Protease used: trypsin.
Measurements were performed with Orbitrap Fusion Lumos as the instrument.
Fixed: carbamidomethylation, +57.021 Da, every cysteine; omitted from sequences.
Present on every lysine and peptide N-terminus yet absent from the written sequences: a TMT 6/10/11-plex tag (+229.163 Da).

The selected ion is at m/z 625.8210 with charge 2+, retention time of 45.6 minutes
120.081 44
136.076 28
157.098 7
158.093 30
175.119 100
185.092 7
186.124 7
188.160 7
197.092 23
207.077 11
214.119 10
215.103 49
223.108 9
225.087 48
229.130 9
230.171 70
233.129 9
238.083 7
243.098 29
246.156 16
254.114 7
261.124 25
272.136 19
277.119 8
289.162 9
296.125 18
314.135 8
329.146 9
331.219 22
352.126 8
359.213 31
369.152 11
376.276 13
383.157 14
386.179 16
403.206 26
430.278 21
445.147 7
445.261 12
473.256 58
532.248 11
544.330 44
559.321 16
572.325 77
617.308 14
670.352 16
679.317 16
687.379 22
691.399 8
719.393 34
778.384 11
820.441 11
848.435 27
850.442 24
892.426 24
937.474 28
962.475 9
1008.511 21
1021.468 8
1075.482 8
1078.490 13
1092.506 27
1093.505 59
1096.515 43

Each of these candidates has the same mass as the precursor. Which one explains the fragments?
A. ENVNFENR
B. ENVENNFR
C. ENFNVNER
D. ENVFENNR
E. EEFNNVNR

D fits best. In terms of matched b and y ions, the counts are 9 for A, 7 for B, 5 for C, 13 for D and 5 for E.

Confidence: confident
Assignments:
Imm-F 120.081
y_1-NH3 158.093
y_1 175.119
internal NV-CO 186.124
internal NV 214.119
tag ion 230.171
y_2-NH3 272.136
internal FE 277.119
y_2 289.162
a_1 331.219
b_1 359.213
y_3-NH3 386.179
y_3 403.206
a_2 445.261
b_2 473.256
y_4 532.248
a_3 544.330
b_3 572.325
p-NH3 2+ 617.308
y_5 679.317
a_4 691.399
b_4 719.393
y_6 778.384
a_5 820.441
b_5 848.435
y_7 892.426
b_6 962.475